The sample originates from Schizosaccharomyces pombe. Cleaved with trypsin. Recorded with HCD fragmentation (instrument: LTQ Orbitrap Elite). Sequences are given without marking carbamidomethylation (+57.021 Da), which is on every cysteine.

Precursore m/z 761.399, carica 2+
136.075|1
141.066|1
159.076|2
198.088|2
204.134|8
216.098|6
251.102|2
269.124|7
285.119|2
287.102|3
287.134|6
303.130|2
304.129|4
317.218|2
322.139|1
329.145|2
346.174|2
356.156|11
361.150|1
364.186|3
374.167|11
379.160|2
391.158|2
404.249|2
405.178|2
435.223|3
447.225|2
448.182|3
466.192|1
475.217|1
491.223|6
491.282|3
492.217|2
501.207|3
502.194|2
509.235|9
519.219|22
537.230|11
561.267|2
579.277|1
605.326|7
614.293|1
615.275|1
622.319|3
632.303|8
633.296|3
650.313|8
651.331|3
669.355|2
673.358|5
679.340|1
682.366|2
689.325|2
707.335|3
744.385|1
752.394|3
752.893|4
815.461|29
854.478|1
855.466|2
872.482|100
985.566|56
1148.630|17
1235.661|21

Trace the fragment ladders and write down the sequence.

With m/z 761.399 and charge 2+, the precursor has a neutral mass of 1520.783 Da.

Stepping through the y ions from the C-terminus, beginning from water plus a proton (19.018):
y2 204.134: +185.116 = a gap that may be G + K (this step gives no order)
y3 317.218: +113.084 = L/I
y4 404.249: +87.031 = S
y5 491.282: +87.033 = S
y6 605.326: +114.044 = N
y8 815.461: +210.135 = a gap that may be L/I + P (this step gives no order)
y9 872.482: +57.021 = G
y10 985.566: +113.084 = L/I
y11 1148.630: +163.064 = Y
y12 1235.661: +87.031 = S
Intact peptide (MH+) less the final y ion: 286.13 = an unread stretch

b series, read from the N-terminus, beginning at a proton (1.007):
b2 159.076: +158.069 = a gap that may be A + S, or G + T (this step gives no order)
b3 287.134: +128.058 = Q
b4 374.167: +87.033 = S
b5 537.230: +163.063 = Y
b6 650.313: +113.083 = L/I
b7 707.335: +57.022 = G

Sequence with mass gaps: [158.069 Da]QSYLG[210.135 Da]NSSL[185.116 Da]. Leu and Ile weigh the same, so both are written L.

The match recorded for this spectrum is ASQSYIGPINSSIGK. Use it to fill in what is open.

158.069: AS, 158.069 by calculation
210.135: PI, 210.137 by calculation
185.116: GK, 185.116 by calculation
Calculated mass 1520.783 Da; observed 1520.783 Da.

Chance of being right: 99%
Peak annotations: 136.075: imm. Y | 141.066: b2-H2O | 159.076: b2 | 198.088: int(SQ-H2O) | 204.134: y2 | 216.098: int(SQ) | 251.102: int(SY) | 269.124: b3-H2O | 285.119: int(SQS-H2O) | 287.134: b3 | 303.130: int(SQS) | 317.218: y3 | 346.174: a4 | 356.156: b4-H2O | 361.150: int(QSY-H2O) | 364.186: int(SYI) | 374.167: b4 | 379.160: int(QSY) | 404.249: y4 | 466.192: int(SQSY) | 491.282: y5 | 509.235: a5 | 519.219: b5-H2O | 537.230: b5 | 605.326: y6 | 622.319: a6 | 632.303: b6-H2O | 650.313: b6 | 673.358: y13-H2O++ | 679.340: a7 | 682.366: y13++ | 689.325: b7-H2O | 707.335: b7 | 752.394: p-H2O++ | 752.893: p-H2O++ 13C | 815.461: y8 | 854.478: y9-H2O | 872.482: y9 | 985.566: y10 | 1148.630: y11 | 1235.661: y12